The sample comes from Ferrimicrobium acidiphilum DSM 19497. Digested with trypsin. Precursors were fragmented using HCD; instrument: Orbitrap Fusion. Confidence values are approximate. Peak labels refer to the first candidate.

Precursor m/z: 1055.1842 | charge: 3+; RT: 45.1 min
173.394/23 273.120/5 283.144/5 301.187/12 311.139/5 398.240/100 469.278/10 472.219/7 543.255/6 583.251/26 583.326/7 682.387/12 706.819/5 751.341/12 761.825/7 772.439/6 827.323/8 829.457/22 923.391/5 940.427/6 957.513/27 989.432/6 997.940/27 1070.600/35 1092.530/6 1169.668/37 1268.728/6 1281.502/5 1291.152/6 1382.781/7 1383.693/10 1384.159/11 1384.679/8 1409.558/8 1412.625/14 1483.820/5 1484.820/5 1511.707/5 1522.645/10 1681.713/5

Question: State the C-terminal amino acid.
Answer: Lysine, K.

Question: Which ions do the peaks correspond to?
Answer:
y3 +PGK	301.187
y4 +P	398.240
y5 +A	469.278
y6 +N	583.326
y7 +V	682.387
y8 +F	829.457
y9 +Q	957.513
y10 +I	1070.600
y11 +V	1169.668
y12 +V	1268.728
y13 +N	1382.781
y14 +T	1483.820
y26++	1291.152
y28++ +GQ	1383.693
b2 +FY	311.139
b5 +SGQ	583.251
b7 +PA	751.341
b9 +N(deam)G	923.391
b13	1281.502
b14 +Q	1409.558
b15 +L	1522.645
a2	283.144
internal SGQ	273.120
y14 iso1	1484.820

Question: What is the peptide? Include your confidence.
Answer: FYSGQPAN(deam)GN(deam)GGEQLSATNVVIQFVNAPPGK
How sure: fairly high, 90%
Also possible: -

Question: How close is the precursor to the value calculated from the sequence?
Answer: Theoretical m/z 1055.1825; mass error +1.6 ppm.

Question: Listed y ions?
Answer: y3, y4, y5, y6, y7, y8, y9, y10, y11, y12, y13, y14, y26 and y28.

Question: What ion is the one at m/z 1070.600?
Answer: At m/z 1070.600: y10, corresponding to the last 10 residues (IQFVNAPPGK), charge 1+.